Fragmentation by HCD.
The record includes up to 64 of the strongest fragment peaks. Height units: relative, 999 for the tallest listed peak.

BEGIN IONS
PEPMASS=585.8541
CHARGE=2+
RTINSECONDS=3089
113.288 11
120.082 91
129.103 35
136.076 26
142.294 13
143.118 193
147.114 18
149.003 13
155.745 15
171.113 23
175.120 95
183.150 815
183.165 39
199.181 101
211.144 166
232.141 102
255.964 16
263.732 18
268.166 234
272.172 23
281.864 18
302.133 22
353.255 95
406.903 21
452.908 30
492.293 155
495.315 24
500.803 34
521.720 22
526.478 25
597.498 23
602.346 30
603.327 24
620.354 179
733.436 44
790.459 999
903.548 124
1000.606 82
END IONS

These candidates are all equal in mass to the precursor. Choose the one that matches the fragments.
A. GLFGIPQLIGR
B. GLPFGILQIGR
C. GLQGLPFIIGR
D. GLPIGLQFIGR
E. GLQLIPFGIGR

GLPIGLQFIGR, candidate D.

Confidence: 0.99
Explained peaks:
- 120.082: imm. F
- 143.118: a2
- 171.113: b2
- 175.120: y1
- 183.150: internal LP-CO
- 211.144: internal LP
- 232.141: y2
- 268.166: b3
- 492.293: y4
- 500.803: y9²⁺
- 603.327: y5-NH3
- 620.354: y5
- 733.436: y6
- 790.459: y7
- 903.548: y8
- 1000.606: y9